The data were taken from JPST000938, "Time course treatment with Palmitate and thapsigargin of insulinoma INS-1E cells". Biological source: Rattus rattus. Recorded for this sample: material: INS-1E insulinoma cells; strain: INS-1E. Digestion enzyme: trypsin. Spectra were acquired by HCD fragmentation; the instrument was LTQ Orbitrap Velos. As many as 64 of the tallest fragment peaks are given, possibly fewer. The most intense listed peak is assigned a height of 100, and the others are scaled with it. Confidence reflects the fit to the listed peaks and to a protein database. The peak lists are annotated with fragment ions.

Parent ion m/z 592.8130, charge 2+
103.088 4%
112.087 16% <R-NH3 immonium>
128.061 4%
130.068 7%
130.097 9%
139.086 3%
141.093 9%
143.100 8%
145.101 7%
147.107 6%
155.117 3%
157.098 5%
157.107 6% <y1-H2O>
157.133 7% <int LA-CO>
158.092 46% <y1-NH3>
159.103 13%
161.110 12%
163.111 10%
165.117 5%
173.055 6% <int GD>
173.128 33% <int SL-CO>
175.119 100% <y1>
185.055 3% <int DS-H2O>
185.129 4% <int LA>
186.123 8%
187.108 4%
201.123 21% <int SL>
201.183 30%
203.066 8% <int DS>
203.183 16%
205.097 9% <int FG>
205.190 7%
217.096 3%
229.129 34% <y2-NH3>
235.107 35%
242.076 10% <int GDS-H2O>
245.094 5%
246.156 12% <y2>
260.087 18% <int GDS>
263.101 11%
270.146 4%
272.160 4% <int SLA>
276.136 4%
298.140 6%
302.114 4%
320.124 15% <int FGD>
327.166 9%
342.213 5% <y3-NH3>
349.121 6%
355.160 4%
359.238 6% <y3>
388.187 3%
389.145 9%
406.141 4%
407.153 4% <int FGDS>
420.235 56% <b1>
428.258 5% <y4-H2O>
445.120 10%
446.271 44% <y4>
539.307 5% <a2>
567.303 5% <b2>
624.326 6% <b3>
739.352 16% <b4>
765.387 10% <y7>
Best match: (+304.21)-DFGDSLAR
How sure: 99%
Next best: none
PTMs: an iTRAQ 8-plex tag on the N-terminus
Chemical formula: C44[13C]7H81N14[15N]O17
Theoretical neutral mass: 1183.6140 Da
Precursor error: -2.2 ppm
Bond coverage: 7 of 7
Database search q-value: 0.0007
Protein: Vacuolar protein sorting 13 homolog C (Vps13c, A0A8I5ZMR7)
Neutral mass: 1183.611 Da
Order not fixed by the main ion series: none